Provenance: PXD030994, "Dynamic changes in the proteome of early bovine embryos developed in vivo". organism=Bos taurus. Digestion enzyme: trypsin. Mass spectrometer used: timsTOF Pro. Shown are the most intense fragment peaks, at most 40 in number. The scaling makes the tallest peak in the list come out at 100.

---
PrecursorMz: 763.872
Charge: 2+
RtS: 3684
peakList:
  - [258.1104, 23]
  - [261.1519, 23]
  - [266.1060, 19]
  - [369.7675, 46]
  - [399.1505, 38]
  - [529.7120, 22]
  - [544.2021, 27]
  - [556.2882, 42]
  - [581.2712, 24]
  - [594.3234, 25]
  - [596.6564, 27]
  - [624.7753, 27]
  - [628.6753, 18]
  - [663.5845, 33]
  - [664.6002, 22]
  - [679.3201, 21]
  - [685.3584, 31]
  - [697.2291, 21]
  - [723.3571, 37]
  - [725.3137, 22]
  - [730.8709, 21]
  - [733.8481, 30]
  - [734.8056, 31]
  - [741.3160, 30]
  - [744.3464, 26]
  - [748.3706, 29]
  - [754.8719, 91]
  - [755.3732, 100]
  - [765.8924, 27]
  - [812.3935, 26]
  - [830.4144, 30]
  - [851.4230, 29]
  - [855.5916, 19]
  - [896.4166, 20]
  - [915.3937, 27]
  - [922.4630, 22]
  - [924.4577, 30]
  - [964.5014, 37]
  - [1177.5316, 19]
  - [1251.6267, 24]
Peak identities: 261.1519 (y2), 594.3234 (y5), 723.3571 (y6), 851.4230 (y7), 964.5014 (y8), 556.2882 (y9++), 399.1505 (b4-NH3), 1177.5316 (b10-H2O), 754.8719 (precursor-H2O++), 755.3732 (precursor-NH3++)
Assignment: QTADFLQEYVANK - 99%
Modified residues: none
Elemental formula: C68H103N17O23
Theoretical neutral mass: 1525.7413 Da
Explained intensity: 36%
Bond coverage: 6 of 12
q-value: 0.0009
Source protein: A-kinase anchoring protein 8 like (AKAP8L, F1MMW4)
Residues: 427-439
Species: Bos taurus
Observed mass: 1525.729 Da
Order taken from the database: Q1-D4, Y9-A11, N12-K13